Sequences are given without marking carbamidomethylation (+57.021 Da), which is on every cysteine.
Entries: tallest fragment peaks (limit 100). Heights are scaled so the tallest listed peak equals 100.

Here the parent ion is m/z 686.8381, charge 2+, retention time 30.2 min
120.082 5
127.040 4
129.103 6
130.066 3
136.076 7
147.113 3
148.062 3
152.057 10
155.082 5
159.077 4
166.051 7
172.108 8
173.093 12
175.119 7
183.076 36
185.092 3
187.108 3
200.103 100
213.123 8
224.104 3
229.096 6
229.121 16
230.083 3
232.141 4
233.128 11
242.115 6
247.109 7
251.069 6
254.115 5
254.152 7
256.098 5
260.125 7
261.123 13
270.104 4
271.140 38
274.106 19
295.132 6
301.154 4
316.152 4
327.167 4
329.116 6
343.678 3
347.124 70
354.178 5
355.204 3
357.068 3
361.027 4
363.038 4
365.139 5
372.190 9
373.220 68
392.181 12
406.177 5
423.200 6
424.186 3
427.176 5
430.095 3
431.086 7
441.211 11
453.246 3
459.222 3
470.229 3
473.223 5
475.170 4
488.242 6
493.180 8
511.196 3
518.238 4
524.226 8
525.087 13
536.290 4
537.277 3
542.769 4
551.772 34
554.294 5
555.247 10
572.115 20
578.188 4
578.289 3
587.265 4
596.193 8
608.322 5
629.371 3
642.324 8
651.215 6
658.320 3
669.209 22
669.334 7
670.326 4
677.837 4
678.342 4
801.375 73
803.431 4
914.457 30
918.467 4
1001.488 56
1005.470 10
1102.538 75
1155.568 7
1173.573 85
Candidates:
* AQATSIDPTDPTR (confident)
Precursor error: -1.0 ppm
Intensity explained: 61%
Bonds covered: 9 of 12
From protein: Carboxylic ester hydrolase (AO090701000542, Q2U875)
Location: 336-348
Peak assignments:
mz,ion
175.119,y1
373.220,y3
488.242,y4
343.678,y6++
801.375,y7
914.457,y8
1001.488,y9
1102.538,y10
551.772,y10++
1173.573,y11
200.103,b2
271.140,b3
372.190,b4
459.222,b5
392.181,y7-H2O++
542.769,y10-H2O++
1155.568,y11-H2O
578.289,y11-H2O++
183.076,b2-NH3
254.115,b3-NH3
354.178,b4-H2O
441.211,b5-H2O
554.294,b6-H2O
172.108,a2
677.837,parent-H2O++
155.082,int. AT-H2O
173.093,int. AT
229.121,int. ID
242.115,int. ATS-H2O
260.125,int. ATS
316.152,int. SID
678.342,parent-H2O++ M+1

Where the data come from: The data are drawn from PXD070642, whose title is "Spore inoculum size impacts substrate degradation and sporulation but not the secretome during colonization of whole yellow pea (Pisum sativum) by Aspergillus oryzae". Species listed for the study: Lathyrus oleraceus and Aspergillus oryzae RIB40. Enzyme: trypsin. Measured on Orbitrap Exploris 480.